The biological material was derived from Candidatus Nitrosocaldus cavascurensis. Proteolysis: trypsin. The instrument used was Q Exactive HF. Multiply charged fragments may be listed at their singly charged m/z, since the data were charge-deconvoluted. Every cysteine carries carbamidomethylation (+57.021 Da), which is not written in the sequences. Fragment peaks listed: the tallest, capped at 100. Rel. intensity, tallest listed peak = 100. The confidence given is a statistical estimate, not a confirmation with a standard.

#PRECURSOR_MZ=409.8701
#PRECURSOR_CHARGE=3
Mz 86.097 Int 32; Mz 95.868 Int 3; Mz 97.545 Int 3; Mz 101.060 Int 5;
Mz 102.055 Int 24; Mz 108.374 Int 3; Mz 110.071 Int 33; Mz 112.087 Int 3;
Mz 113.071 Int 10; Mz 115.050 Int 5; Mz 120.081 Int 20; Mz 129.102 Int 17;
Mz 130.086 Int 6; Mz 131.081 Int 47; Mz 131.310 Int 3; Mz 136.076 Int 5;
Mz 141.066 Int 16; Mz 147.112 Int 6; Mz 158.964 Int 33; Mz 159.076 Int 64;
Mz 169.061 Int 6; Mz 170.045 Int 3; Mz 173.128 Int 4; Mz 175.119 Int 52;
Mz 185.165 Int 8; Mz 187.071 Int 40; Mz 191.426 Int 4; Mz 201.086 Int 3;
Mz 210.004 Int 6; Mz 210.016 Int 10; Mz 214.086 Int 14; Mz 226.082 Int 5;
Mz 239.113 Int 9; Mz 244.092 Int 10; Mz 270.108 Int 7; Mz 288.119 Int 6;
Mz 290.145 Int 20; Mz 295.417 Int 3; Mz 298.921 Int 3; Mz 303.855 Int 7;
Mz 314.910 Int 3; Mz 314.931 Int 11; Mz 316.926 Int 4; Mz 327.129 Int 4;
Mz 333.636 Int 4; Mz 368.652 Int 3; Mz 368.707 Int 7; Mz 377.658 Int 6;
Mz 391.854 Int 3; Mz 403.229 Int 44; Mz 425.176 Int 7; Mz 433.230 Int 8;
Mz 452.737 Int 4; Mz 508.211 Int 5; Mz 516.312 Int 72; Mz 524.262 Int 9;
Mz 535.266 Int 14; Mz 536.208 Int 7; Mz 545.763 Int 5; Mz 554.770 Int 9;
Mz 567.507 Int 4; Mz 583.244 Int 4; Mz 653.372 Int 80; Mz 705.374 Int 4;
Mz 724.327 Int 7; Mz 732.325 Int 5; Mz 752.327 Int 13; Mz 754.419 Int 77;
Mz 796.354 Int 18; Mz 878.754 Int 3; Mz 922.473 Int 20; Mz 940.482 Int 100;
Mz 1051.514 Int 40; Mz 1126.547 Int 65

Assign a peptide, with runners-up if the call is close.
TGEGETHLIDR
Est. probability: 0.99

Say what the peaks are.
175.119: y1; 290.145: y2; 403.229: y3; 516.312: y4; 653.372: y5; 754.419: y6; 940.482: y8; 535.266: y9++; 1126.547: y10; 159.076: b2; 288.119: b3; 368.707: y6-H2O++; 433.230: y7-H2O++; 922.473: y8-H2O; 1051.514: y9-H2O; 554.770: y10-H2O++; 141.066: b2-H2O; 270.108: b3-H2O; 327.129: b4-H2O; 131.081: a2; 169.061: internal GE-H2O; 187.071: internal GE; 226.082: internal GEG-H2O; 239.113: internal TH; 244.092: internal GEG; 425.176: internal GETH; 86.097: L/I immonium; 102.055: E immonium; 110.071: H immonium; 112.087: R-NH3 immonium

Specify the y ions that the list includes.
y1, y2, y3, y4, y5, y6, y8, y9 and y10.